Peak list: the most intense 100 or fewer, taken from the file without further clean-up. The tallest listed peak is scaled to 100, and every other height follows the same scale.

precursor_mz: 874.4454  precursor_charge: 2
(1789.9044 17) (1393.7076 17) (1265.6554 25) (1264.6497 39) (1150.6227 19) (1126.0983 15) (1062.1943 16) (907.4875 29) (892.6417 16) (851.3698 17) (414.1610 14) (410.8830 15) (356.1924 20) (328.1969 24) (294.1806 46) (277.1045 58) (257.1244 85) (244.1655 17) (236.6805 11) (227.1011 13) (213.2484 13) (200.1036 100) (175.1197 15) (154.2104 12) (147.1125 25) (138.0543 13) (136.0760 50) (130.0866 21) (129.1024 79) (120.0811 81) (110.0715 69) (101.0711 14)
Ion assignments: 147.1125 is y1+, 294.1806 is y2+, 907.4875 is y8+, 1264.6497 is y11+, 200.1036 is b2+, 257.1244 is b3+, 356.1924 is b4+, 129.1024 is y1-H2O+, 130.0866 is y1-NH3+, 328.1969 is a4+, 101.0711 is immonium Q, 120.0811 is immonium F, 1265.6554 is y11+ isotope
Shortlist:
1. AQGVQDLEGTDLNLFK [fairly confident, 90%]
Modifications: none; Molecular formula: C76H122N20O27; Error: -1.5 ppm; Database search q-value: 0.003; Source protein: Proheparin-binding EGF-like growth factor (Hbegf, Q06186); Protein positions: 58-73; Protein's organism: Mus musculus; Measured neutral mass: 1746.876 Da; Residues whose order the peaks leave open: A1-Q2, D6-E8, G9-L14

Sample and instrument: Species sampled: Mus musculus. The sample: material: cerebrospinal fluid; time: adult. Digestion protease: trypsin. Instrument used: Q Exactive. Fragmentation used: HCD.